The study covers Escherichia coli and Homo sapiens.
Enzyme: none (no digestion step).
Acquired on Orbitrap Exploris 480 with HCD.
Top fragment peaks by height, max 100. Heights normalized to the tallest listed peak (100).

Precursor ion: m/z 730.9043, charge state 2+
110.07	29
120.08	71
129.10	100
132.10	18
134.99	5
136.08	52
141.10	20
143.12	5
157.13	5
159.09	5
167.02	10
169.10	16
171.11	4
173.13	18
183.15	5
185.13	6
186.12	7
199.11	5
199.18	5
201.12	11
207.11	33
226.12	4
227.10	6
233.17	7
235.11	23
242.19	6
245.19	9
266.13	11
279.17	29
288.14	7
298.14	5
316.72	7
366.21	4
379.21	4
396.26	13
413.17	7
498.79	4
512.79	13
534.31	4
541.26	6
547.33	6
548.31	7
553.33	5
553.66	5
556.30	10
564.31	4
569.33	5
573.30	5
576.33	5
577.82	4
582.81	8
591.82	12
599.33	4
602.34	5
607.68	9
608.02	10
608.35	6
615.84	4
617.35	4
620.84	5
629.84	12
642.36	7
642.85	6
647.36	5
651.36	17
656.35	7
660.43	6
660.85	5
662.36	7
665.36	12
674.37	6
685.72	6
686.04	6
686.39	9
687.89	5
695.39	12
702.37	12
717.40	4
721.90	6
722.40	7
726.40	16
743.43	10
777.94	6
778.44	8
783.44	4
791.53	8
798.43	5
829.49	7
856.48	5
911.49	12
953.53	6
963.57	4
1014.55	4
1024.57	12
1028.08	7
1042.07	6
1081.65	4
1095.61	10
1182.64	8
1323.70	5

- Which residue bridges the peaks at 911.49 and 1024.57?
  Delta = 113.08; match: leucine or isoleucine (L/I) (residue mass 113.08).

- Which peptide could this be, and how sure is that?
  #1 APEDKKEILASFI: 99%

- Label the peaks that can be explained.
  132.10 -> y1 | 279.17 -> y2 | 366.21 -> y3 | 695.39 -> y12²⁺ | 169.10 -> b2 | 298.14 -> b3 | 413.17 -> b4 | 911.49 -> b8 | 1024.57 -> b9 | 512.79 -> b9²⁺ | 1095.61 -> b10 | 548.31 -> b10²⁺ | 1182.64 -> b11 | 591.82 -> b11²⁺ | 665.36 -> b12²⁺ | 582.81 -> b11-H2O²⁺ | 656.35 -> b12-H2O²⁺ | 141.10 -> a2 | 721.90 -> p-H2O²⁺ | 120.08 -> imm. F | 722.40 -> p-H2O²⁺ iso1

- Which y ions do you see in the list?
  y1, y2, y3 and y12.

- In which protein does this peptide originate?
  ATP-citrate synthase (ACLY, P53396, Homo sapiens), residues 173 to 185.